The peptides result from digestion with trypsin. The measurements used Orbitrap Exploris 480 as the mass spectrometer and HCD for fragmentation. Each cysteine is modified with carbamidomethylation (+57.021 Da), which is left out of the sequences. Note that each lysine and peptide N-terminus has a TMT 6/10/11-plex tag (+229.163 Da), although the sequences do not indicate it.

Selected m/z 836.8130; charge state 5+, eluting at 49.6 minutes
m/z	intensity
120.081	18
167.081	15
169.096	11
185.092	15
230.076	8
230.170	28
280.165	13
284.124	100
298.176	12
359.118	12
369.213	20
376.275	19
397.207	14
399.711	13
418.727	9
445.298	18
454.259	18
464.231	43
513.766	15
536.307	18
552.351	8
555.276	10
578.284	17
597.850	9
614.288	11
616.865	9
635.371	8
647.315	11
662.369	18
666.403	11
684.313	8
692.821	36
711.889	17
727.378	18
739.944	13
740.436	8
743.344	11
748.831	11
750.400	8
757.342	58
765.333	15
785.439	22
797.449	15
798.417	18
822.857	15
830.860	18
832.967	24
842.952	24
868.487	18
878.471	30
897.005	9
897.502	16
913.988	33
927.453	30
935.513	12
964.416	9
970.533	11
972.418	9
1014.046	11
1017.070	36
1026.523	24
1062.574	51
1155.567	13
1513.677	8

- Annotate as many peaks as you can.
  - 376.275: y1
- 536.307: y2
- 635.371: y3
- 750.400: y4
- 597.850: y6^2+
- 662.369: y7^2+
- 785.439: y9^2+
- 842.952: y10^2+
- 878.471: y11^2+
- 913.988: y12^2+
- 970.533: y13^2+
- 1014.046: y14^2+
- 1062.574: y15^2+
- 454.259: b2
- 614.288: b3
- 727.378: b4
- 798.417: b5
- 399.711: b5^2+
- 927.453: b6
- 464.231: b6^2+
- 1026.523: b7
- 513.766: b7^2+
- 1155.567: b8
- 578.284: b8^2+
- 692.821: b10^2+
- 1513.677: b11
- 757.342: b11^2+
- 830.860: b12^2+
- 972.418: b15^2+
- 684.313: b10-NH3^2+
- 748.831: b11-NH3^2+
- 167.081: internal PS-H2O
- 169.096: internal PA
- 185.092: internal PS
- 230.076: internal ND
- 280.165: internal LPS-H2O
- 284.124: internal PAD
- 298.176: internal LPS
- 359.118: internal END
- 369.213: internal PSLA
- 397.207: internal PADL
- 445.298: internal SK
- 555.276: internal PSLAAD
- 120.081: immonium F
- 230.170: intact tag

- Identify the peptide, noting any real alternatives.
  {"SHCIAEVENDEM(ox)PADLPSLAADFVESKDVCK": 0.99}